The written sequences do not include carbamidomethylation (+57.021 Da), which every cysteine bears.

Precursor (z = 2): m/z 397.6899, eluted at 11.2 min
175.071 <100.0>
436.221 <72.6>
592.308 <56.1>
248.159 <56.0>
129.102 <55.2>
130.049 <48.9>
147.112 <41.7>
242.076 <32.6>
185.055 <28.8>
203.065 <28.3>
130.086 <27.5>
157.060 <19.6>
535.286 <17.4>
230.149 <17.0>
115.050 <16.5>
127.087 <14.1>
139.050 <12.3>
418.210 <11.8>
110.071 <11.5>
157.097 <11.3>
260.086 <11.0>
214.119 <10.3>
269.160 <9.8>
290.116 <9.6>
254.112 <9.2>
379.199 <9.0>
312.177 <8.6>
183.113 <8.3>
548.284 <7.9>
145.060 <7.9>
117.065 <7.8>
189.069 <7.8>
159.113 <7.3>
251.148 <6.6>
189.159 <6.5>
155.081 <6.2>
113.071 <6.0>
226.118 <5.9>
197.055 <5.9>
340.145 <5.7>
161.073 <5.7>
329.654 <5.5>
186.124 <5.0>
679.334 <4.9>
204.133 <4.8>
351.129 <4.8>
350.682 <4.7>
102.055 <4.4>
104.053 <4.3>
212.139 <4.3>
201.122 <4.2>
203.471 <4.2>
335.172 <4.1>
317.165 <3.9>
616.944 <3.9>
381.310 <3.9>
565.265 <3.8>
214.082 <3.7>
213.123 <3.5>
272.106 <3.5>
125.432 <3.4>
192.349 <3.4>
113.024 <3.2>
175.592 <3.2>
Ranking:
  DSGVGMTK, 0.99
Formula: C31H55N9O13S; Theoretical neutral mass: 793.3640 Da; Error: +1.6 ppm; Matched intensity: 68%; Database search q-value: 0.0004; Source protein: Hsp90 family chaperone (DASC09_009120, A0AAV5QG49); Residues: 82-89; Precursor neutral mass: 793.365 Da; Residues whose order the peaks leave open: none
What each peak is:
| m/z | ion |
|---|---|
| 104.053 | immonium M |
| 117.065 | internal SG-CO |
| 129.102 | y1-H2O+ |
| 130.086 | y1-NH3+ |
| 145.060 | internal SG |
| 147.112 | y1+ |
| 157.097 | internal GV |
| 161.073 | internal GM-CO |
| 175.071 | a2+ |
| 185.055 | b2-H2O+ |
| 189.069 | internal GM |
| 203.065 | b2+ |
| 214.119 | internal GVG |
| 230.149 | y2-H2O+ |
| 242.076 | b3-H2O+ |
| 248.159 | y2+ |
| 260.086 | b3+ |
| 272.106 | internal GMT-H2O |
| 290.116 | internal GMT |
| 379.199 | y3+ |
| 418.210 | y4-H2O+ |
| 436.221 | y4+ |
| 535.286 | y5+ |
| 592.308 | y6+ |
| 679.334 | y7+ |

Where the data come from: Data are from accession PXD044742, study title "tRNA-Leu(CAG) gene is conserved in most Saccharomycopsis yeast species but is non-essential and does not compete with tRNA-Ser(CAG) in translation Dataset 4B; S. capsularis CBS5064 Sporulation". The origin of the sample is Saccharomycopsis capsularis. Conditions of this sample: strain: CBS 5064; material: cells; treatment: sporulation conditions; medium: YM agar; time: 24 days at 25 °C. The digesting enzyme was trypsin. Mass spectrometer: Q Exactive. Fragmentation method: HCD.